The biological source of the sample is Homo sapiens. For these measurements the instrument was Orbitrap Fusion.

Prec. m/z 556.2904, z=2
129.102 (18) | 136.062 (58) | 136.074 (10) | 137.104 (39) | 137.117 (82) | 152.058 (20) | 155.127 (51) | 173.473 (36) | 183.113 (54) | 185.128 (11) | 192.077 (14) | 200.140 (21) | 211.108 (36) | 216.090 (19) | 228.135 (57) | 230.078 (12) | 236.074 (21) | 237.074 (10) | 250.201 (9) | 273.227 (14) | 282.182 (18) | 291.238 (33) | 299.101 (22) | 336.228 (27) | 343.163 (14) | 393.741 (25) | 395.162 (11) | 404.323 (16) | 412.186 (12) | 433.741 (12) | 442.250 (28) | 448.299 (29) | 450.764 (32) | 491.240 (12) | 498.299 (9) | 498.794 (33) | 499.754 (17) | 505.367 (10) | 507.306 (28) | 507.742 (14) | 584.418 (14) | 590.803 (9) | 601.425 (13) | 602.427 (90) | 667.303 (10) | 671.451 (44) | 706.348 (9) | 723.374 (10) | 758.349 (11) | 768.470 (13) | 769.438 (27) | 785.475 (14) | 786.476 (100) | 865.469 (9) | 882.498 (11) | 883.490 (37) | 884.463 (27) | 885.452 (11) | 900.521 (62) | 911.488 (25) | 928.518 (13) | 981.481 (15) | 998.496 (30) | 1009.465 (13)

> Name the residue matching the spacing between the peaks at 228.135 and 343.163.
Observed 115.028, residue mass 115.027, matched to aspartate (D).

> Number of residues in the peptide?
Length: 9 residues.

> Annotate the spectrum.
y1 +K(+8) = 155.127 | y2 +K(+8) = 291.238 | y3 +L = 404.323 | y4 +T = 505.367 | y5 +P = 602.427 | y6 +S(ph) = 769.438 | y7 +D = 884.463 | y8 +N = 998.496 | y8++ = 499.754 | b2 +LN = 228.135 | b3 +D = 343.163 | y1-H2O = 137.117 | y2-H2O = 273.227 | y5-H2O = 584.418 | y6-H3PO4 = 671.451 | y6-H3PO4++ = 336.228 | y7-H3PO4 = 786.476 | y7-H3PO4++ = 393.741 | y8-H3PO4 = 900.521 | y8-NH3 = 981.481 | y8-H3PO4++ = 450.764 | y8-NH3++ = 491.240 | b2-NH3 = 211.108 | b4-H3PO4 = 412.186 | b7-H3PO4 = 723.374 | a2 = 200.140 | precursor-H3PO4++ = 507.306 | internal-ND = 230.078 | internal-LK(+8) = 250.201 | internal-PTLK(+8) = 448.299 | y7 M+1 = 885.452

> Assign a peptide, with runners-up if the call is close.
{"LNDS(ph)PTLK(+8)K(+8)": 0.99}

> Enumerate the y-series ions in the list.
y1, y2, y3, y4, y5, y6, y7 and y8.

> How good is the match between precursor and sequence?
Compared with the calculated m/z (556.2901), the error amounts to +0.5 ppm.

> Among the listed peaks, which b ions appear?
b2 and b3.

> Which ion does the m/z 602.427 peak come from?
What appears at m/z 602.427 is y5, namely the last 5 residues (PTLKK), charge 1+.